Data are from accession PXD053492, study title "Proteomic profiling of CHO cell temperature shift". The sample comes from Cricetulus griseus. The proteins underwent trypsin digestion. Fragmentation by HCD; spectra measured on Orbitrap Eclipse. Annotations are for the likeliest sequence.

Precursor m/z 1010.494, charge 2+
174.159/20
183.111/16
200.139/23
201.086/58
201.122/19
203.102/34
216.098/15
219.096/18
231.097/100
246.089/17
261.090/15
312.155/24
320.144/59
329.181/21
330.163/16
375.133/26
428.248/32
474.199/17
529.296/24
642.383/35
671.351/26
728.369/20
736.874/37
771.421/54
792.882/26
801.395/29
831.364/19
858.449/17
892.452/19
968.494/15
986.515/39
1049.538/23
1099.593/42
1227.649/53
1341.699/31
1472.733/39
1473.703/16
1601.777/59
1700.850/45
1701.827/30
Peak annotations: 219.096 y(2) +EA; 320.144 y(3) +T; 200.139 b(2) +AK; 329.181 b(3) +E; 428.248 b(4) +V; 529.296 b(5) +T; 642.383 b(6) +L; 771.421 b(7) +E; 858.449 b(8) +S; 986.515 b(9) +Q; 1099.593 b(10) +L; 1227.649 b(11) +Q; 1341.699 b(12) +N; 671.351 b(12)^2; 1472.733 b(13) +M; 736.874 b(13)^2; 1601.777 b(14) +E; 801.395 b(14)^2; 1700.850 b(15) +V; 201.086 y(2)-H2O; 1473.703 y(13)-H2O; 183.111 b(2)-NH3; 312.155 b(3)-NH3; 968.494 b(9)-H2O; 728.369 b(13)-NH3^2; 792.882 b(14)-NH3^2; 892.452 b(16)-H2O^2; 201.122 int(VT); 203.102 int(TE-CO); 216.098 int(SQ); 231.097 int(TE); 246.089 int(NM); 261.090 int(ME); 330.163 int(EVT); 375.133 int(NME); 474.199 int(NMEV)
Peptide: AKEVTLESQLQNMEVTEA
P(correct): 0.99
Modifications: none
Calculated monoisotopic mass: 2018.9830 Da
Bonds covered: 15 of 17
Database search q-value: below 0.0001
From protein: Serine--tRNA ligase, cytoplasmic (SARS1, P26636)
Precursor neutral mass: 2018.973 Da
Residues the ladder does not order: A1-K2, E17-A18